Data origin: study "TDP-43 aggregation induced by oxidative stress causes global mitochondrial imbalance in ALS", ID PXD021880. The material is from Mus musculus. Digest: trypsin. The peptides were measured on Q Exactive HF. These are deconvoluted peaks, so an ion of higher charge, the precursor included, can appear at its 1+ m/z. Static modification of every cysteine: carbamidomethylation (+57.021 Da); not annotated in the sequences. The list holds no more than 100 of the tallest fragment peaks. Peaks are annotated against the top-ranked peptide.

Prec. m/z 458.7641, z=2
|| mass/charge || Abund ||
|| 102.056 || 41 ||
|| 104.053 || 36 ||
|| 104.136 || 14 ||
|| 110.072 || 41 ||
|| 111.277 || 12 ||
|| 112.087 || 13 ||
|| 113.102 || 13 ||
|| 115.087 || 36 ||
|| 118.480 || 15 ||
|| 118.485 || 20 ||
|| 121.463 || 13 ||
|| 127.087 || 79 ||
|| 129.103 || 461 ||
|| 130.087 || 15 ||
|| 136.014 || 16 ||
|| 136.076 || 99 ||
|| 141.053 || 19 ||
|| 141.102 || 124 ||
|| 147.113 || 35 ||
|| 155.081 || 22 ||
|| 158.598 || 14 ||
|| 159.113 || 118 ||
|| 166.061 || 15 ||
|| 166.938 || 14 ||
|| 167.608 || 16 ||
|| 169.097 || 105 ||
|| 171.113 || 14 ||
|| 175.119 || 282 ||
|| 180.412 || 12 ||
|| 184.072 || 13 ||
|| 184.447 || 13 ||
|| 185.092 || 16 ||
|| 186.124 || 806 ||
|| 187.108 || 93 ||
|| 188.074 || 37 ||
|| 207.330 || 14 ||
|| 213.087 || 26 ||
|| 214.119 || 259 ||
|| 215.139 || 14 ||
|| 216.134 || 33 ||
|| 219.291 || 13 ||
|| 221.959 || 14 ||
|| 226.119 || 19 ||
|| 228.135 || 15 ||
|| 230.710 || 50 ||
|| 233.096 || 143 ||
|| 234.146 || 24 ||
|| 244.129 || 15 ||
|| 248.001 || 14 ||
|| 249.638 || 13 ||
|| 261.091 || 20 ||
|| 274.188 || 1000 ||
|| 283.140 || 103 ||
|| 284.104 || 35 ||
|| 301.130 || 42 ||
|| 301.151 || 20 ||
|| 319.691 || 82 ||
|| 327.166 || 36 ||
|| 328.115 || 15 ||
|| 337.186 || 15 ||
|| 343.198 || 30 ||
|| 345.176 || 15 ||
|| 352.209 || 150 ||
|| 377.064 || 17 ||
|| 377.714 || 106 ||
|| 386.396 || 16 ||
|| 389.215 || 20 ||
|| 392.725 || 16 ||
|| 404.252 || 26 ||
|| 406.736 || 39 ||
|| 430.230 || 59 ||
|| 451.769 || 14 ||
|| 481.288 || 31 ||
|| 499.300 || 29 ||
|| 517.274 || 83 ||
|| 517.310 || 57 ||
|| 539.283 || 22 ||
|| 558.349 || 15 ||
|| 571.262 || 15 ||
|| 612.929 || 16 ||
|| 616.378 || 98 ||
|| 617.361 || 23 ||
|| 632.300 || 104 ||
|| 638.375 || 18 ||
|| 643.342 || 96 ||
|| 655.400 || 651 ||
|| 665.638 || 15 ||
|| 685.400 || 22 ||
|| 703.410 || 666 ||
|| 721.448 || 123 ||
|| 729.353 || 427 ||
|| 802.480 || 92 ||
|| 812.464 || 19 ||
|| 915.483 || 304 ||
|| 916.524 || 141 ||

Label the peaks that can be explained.
274.188 -> y2; 186.124 -> a2; 703.410 -> y6; 175.119 -> y1; 214.119 -> b2; 352.209 -> y6^2; 916.524 -> precursor; 159.113 -> int. VS-CO; 169.097 -> int. VS-H2O; 283.140 -> b3-H2O; 616.378 -> y5; 643.342 -> b6; 187.108 -> int. VS; 802.480 -> y7; 430.230 -> int. SVKD; 517.310 -> y4; 216.134 -> int. KD-CO; 343.198 -> int. VKD; 499.300 -> y4-H2O; 685.400 -> y6-H2O; 389.215 -> y3; 301.151 -> b3; 244.129 -> int. KD; 112.087 -> Imm-R-NH3

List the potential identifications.
NVSVKDVR
P(correct): 0.99

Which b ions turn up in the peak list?
b2, b3 and b6.

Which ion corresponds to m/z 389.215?
That peak, m/z 389.215, is y3: the last 3 residues (DVR), charge 1+.